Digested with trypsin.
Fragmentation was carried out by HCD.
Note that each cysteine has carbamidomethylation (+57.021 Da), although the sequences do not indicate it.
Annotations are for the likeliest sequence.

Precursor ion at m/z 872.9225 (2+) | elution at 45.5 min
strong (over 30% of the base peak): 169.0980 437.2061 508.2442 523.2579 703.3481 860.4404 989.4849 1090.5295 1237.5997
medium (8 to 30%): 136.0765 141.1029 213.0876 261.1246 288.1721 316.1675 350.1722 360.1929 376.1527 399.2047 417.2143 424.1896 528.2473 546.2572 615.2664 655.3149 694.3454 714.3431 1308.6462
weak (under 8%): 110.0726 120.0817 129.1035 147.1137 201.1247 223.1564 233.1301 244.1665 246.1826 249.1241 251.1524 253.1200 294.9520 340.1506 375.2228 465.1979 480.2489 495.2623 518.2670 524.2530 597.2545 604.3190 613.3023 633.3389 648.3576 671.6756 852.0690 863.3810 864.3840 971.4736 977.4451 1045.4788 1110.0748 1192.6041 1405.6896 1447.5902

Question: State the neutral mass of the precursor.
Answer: By the relation M = (m/z − 1.00728) × 2, M is 1743.830 Da.

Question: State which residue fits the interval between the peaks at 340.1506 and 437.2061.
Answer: Gap: 97.0555 | Match: proline (P) | Residue mass: 97.0528

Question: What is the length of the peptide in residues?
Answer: A total of 16 residues.

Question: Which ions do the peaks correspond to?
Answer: y1 +K 147.1137; y2 +V 246.1826; y3 +E 375.2228; y6 +TTA 648.3576; y8 +PD 860.4404; y9 +E 989.4849; y10 +T 1090.5295; y11 +F 1237.5997; y12 +A 1308.6462; y13 +P 1405.6896; y13²⁺ 703.3481; b3 +[Gln->pyro-Glu]-QEV 340.1506; b4 +P 437.2061; b5 +A 508.2442; b6 +F 655.3149; y1-H2O 129.1035; y9-H2O 971.4736; y13-H2O²⁺ 694.3454; a2 213.0876; a5 480.2489; int. PA-CO 141.1029; int. PA 169.0980; int. FT 249.1241; int. PAF 316.1675; int. PAFT 417.2143; int. PAFTE 546.2572; int. PDTTAE 615.2664; imm. F 120.0817

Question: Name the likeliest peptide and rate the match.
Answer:
1. [Gln->pyro-Glu]-QEVPAFTEPDTTAEVK	99%

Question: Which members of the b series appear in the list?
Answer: b3, b4, b5 and b6.